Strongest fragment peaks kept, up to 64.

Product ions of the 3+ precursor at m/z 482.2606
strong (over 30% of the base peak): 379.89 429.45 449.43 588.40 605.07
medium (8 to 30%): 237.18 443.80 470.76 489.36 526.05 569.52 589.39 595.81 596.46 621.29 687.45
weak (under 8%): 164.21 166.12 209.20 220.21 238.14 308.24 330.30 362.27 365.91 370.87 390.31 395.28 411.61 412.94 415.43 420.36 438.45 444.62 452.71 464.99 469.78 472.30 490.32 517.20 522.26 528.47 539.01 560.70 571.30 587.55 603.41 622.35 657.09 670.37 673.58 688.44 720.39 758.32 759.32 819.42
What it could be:
#1 VHASPEHVVVTRN	secure, 99%
Chemical formula: C62H101N21O19
Calculated monoisotopic mass: 1443.7583 Da
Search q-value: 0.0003
Protein's organism: Homo sapiens
Order taken from the database: P5-E6, T11-N13
Explained peaks:
* 390.31 = y3
* 489.36 = y4
* 588.40 = y5
* 687.45 = y6
* 412.94 = y7^2
* 526.05 = y9^2
* 569.52 = y10^2
* 605.07 = y11^2
* 673.58 = y12^2
* 449.43 = y12^3
* 237.18 = b2
* 308.24 = b3
* 395.28 = b4
* 621.29 = b6
* 758.32 = b7
* 379.89 = b7^2
* 429.45 = b8^2
* 528.47 = b10^2
* 472.30 = y4-17
* 595.81 = y11-18^2
* 209.20 = a2
* 490.32 = y4 M+1
* 589.39 = y5 M+1
* 622.35 = b6 M+1
* 688.44 = y6 M+1
* 759.32 = b7 M+1

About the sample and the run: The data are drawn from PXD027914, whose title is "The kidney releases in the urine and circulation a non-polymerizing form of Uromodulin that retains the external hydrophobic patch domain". The sample material stems from Homo sapiens. The sample: method: Orbitrap Fusion Lumos, chymotrypsin digest, CID. The digesting enzyme was chymotrypsin. Fragmentation type: CID. Fragment m/z values are accurate only to about 0.5.